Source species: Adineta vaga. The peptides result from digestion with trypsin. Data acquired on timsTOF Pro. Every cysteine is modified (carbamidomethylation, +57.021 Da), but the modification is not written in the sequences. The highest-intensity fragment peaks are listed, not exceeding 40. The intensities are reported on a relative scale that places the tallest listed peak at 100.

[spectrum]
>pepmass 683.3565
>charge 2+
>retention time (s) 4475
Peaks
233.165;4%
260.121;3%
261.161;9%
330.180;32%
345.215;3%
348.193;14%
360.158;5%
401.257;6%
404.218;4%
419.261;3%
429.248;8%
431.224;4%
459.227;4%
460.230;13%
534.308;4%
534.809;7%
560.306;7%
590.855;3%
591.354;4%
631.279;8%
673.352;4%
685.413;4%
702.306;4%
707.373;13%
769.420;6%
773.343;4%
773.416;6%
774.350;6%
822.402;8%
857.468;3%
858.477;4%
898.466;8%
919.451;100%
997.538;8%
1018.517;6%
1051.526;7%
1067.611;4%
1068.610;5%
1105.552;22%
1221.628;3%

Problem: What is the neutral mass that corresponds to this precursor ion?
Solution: 1364.698 Da, which is the difference m/z − 1.00728 multiplied by 2.

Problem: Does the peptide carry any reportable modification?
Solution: No, none.

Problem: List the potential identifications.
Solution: LFSVPDFVGDAAK - 99%

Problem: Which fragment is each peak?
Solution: a2 (233.165), b2 (261.161), b3-H2O (330.180), b3 (348.193), int(PDF) (360.158), y4 (404.218), b4-H2O (429.248), int(VPDF) (459.227), y9++ (460.230), y6 (560.306), y7 (707.373), y8 (822.402), y9 (919.451), y10 (1018.517), y11 (1105.552)

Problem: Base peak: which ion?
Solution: That peak, m/z 919.451, is y9: the last 9 residues (PDFVGDAAK), charge 1+.

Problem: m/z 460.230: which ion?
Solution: m/z 460.230, ion y9++, the last 9 residues (PDFVGDAAK), charge 2+.

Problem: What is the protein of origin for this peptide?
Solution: Major vault protein (EDS130_LOCUS38763, A0A815NM19, Adineta ricciae), residues 584 to 596 (other genes whose proteins hold it: 21).